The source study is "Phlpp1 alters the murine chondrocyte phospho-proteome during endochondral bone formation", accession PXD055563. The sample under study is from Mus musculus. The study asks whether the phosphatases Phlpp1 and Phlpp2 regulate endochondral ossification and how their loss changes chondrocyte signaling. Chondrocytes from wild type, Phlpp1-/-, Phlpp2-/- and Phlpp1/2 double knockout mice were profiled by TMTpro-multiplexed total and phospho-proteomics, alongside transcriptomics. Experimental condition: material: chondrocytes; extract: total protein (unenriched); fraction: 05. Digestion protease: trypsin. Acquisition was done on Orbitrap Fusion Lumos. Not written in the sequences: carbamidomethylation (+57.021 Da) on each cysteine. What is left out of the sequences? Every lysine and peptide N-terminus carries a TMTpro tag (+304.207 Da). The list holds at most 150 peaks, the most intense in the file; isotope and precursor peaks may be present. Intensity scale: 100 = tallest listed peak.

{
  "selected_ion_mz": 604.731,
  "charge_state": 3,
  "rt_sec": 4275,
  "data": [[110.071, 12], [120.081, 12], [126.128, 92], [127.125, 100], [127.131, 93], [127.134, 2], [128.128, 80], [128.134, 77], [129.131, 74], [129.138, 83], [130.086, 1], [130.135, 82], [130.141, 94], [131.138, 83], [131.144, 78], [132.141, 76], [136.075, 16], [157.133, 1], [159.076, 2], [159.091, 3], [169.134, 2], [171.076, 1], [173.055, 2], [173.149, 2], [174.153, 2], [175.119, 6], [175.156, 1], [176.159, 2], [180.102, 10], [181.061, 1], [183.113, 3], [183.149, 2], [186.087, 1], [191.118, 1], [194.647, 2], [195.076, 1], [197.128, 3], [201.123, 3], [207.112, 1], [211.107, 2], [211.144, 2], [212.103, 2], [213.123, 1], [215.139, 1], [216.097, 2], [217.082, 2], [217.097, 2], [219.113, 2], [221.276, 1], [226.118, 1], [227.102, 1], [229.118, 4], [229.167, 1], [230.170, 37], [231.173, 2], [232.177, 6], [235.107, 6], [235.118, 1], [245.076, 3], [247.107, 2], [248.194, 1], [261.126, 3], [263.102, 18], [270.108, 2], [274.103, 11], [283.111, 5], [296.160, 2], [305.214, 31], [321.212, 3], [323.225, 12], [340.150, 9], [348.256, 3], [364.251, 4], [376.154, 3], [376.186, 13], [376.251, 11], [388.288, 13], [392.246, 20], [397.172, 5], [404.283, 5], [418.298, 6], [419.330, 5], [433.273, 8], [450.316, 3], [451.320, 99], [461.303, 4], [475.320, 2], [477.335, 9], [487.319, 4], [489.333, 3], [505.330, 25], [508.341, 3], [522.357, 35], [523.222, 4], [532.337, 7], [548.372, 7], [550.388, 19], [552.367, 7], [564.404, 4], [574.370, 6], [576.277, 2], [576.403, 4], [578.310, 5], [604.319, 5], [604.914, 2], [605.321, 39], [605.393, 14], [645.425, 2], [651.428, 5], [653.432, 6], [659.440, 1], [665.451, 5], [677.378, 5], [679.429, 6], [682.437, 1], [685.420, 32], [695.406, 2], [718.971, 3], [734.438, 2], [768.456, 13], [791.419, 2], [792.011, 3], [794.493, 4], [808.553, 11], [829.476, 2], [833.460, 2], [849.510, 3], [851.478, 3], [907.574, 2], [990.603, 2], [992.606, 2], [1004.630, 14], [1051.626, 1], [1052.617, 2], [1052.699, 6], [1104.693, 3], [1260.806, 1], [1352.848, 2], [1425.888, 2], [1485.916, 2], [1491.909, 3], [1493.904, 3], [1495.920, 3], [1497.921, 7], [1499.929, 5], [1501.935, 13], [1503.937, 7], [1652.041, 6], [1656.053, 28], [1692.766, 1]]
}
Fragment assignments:
* 451.320 = y1
* 552.367 = y2
* 665.451 = y3
* 794.493 = y4
* 907.574 = y5
* 1004.630 = y6
* 718.971 = y7^2
* 376.251 = b1
* 808.553 = b2
* 574.370 = b5^2
* 1260.806 = b6
* 348.256 = a1
* 305.214 = cleaved tag
* 126.128 = reporter
* 127.125 = reporter
* 127.131 = reporter
* 127.134 = reporter
* 128.128 = reporter
* 128.134 = reporter
* 129.131 = reporter
* 129.138 = reporter
* 130.135 = reporter
* 130.141 = reporter
* 131.138 = reporter
* 131.144 = reporter
* 132.141 = reporter
Suggested sequence: AKPLEITK
Confidence: 0.99
Lower-ranked matches: -
Elemental formula: C65[13C]21H149N13[15N]6O21 | Calculated mass: 1811.1702 Da | Matched intensity: 63% | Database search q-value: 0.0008 | Protein: E3 ubiquitin-protein ligase listerin (Ltn1, Q6A009) | Position in protein: 644-651